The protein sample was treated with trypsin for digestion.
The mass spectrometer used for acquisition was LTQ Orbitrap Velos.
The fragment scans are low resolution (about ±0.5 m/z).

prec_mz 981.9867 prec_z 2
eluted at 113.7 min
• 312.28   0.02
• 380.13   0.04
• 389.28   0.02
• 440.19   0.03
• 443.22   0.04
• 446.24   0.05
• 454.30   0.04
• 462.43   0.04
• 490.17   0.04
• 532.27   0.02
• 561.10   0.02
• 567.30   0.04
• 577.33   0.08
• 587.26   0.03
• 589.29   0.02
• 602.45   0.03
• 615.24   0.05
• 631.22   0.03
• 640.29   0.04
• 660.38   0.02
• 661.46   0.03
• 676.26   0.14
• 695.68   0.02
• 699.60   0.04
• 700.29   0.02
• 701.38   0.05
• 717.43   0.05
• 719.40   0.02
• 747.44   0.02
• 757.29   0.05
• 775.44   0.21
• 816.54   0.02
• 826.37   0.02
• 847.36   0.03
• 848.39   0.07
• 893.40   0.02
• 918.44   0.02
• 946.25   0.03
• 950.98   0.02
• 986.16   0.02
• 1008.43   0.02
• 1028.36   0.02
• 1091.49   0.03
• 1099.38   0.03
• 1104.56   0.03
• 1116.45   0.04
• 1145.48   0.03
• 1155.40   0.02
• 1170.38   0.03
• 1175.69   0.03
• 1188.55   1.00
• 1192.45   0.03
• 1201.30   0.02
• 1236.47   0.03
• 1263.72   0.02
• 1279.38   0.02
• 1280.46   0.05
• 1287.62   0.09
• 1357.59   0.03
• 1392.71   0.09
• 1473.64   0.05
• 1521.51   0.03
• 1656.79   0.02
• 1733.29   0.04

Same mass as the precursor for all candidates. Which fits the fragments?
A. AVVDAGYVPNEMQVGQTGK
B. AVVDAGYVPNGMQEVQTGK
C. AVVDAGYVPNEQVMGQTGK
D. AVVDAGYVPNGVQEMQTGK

A, sequence AVVDAGYVPNEMQVGQTGK.

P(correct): 0.99
Fragment annotation: y11 at 1188.55, b8 at 775.44, b7 at 676.26, y12 at 1287.62, y8 at 848.39, b14 at 1473.64, y7 at 717.43, b8-H2O at 757.29, y5 at 490.17, b13-NH3 at 1357.59, y16^2+ at 847.36, y10 at 1091.49, y7-NH3 at 700.29, a8 at 747.44, y6 at 589.29